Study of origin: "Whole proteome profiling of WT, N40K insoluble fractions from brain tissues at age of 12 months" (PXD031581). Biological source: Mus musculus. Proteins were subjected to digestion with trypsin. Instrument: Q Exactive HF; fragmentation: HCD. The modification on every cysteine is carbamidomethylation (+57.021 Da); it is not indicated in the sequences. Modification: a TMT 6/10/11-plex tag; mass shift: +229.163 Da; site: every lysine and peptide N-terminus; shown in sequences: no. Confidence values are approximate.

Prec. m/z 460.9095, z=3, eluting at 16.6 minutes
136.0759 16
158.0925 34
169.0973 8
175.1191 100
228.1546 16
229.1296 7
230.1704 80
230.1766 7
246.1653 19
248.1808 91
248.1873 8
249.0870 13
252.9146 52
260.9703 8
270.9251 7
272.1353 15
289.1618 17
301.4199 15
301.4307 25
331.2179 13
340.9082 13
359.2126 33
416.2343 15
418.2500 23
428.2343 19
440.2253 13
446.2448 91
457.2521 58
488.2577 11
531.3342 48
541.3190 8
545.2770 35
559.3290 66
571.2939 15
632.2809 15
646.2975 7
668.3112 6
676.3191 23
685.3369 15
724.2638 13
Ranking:
* ESLHNNPANR	near certain
Mods: only the fixed ones
Monoisotopic mass: 1379.7109 Da
Precursor mass error: -3.0 ppm
Explained intensity: 62%
Protein match: Voltage-dependent calcium channel gamma-3 subunit (Cacng3, Q9JJV5)
Species: Mus musculus
Measured neutral mass: 1379.707 Da
Fragment annotation: 158.0925 is y1-NH3, 169.0973 is internal PA, 175.1191 is y1, 229.1296 is y4++, 230.1704 is whole tag, 272.1353 is y2-NH3, 289.1618 is y2, 331.2179 is a1, 359.2126 is b1, 418.2500 is a2, 428.2343 is b2-H2O, 440.2253 is y4-NH3, 446.2448 is b2, 457.2521 is y4, 531.3342 is a3, 541.3190 is b3-H2O, 559.3290 is b3, 571.2939 is y5, 668.3112 is y6-NH3, 685.3369 is y6